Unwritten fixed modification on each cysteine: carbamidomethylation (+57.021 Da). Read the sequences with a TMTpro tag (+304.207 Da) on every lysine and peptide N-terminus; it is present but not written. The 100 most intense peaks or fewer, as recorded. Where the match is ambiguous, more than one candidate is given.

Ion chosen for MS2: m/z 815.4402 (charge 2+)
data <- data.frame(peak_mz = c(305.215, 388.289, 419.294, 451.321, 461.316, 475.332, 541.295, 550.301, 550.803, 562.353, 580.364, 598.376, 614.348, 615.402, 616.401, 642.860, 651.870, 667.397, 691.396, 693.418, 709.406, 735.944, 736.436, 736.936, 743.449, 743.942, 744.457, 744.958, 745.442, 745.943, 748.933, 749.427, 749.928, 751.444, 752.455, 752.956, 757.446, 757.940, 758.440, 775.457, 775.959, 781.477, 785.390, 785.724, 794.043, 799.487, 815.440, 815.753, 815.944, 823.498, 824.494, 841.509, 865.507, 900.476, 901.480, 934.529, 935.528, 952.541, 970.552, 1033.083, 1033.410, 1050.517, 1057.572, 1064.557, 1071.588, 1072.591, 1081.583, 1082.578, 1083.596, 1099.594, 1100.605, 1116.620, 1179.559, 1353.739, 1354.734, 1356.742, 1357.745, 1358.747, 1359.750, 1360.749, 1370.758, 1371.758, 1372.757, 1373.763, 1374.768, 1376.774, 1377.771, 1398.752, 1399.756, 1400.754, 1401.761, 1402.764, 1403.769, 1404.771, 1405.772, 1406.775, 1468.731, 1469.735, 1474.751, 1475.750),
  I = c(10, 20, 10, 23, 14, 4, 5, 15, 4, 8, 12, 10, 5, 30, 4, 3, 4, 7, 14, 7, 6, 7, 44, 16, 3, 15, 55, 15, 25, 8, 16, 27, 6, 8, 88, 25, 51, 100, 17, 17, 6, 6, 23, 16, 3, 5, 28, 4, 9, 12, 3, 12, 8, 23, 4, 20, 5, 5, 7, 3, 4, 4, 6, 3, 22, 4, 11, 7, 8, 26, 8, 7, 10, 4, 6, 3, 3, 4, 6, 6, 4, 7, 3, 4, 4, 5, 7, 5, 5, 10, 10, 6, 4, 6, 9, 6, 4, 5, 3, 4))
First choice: RHS[+79.9663]REEK (high, 99%)
Precursor mass error: +0.8 ppm
Explained intensity: 21%
Bond coverage: 6 of 6
Protein's organism: Plasmodium falciparum
Measured neutral mass: 1628.866 Da
Stretches of unproven order: none
Labelled peaks: 451.32 y1 +K; 580.36 y2 +E; 709.41 y3 +E; 865.51 y4 +R; 461.32 b1 +R; 598.38 b2 +H; 1050.52 b5 +S[+79.9663]RE; 1179.56 b6 +E; 562.35 y2-H2O; 691.40 y3-H2O; 934.53 y5-H3PO4; 1071.59 y6-H3PO4; 667.40 b3-H3PO4; 823.50 b4-H3PO4; 952.54 b5-H3PO4; 1081.58 b6-H3PO4; 541.30 b6-H3PO4^2+; 815.44 precursor^2+; 305.22 intact tag; 815.94 precursor^2+ isotope; 935.53 y5-H3PO4 isotope; 1072.59 y6-H3PO4 isotope; 1082.58 b6-H3PO4 isotope

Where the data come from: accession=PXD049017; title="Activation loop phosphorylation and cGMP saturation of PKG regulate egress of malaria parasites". The sample material stems from Plasmodium falciparum 3D7. The protein sample was treated with trypsin for digestion. Instrument and fragmentation method: Orbitrap Eclipse, CID.